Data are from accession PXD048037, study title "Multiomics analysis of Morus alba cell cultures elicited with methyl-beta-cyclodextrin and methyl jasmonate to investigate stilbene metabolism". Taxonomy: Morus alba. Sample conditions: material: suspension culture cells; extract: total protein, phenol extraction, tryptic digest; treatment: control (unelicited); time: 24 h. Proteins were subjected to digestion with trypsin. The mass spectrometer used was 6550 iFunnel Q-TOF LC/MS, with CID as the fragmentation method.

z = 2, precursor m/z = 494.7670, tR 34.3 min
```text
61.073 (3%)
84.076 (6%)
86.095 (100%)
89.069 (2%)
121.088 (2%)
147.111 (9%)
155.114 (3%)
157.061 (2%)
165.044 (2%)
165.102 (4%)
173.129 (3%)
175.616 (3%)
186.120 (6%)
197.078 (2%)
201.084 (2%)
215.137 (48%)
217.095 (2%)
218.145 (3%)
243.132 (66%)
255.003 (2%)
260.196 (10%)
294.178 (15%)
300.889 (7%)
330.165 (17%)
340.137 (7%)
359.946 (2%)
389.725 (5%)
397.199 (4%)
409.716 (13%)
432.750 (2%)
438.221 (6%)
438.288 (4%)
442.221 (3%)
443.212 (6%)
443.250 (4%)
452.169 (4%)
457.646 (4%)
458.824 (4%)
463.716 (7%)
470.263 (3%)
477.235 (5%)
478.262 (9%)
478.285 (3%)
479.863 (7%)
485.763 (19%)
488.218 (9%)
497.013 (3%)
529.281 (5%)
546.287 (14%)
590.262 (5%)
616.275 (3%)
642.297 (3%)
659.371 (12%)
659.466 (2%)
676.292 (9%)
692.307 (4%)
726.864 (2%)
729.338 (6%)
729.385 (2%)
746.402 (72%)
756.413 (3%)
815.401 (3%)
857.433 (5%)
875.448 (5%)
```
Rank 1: LESIGNDLK (90%)
Formula: C42H73N11O16 | Precursor mass error: -4.3 ppm | Explained intensity: 65% | Bond coverage: 6 of 8 | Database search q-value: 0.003 | Protein match: Uncharacterized protein (L484_009331, W9R374) | Position in protein: 753-761 | Neutral mass: 987.519 Da
What each peak is: immonium L/I = 86.095, y1 = 147.111, a2 = 215.137, b2 = 243.132, y2 = 260.196, b3 = 330.165, y8^2 = 438.221, b4 = 443.250, p-H2O^2 = 485.763, y5 = 546.287, y6 = 659.371, b7 = 729.338, y7 = 746.402, y8-H2O = 857.433, y8 = 875.448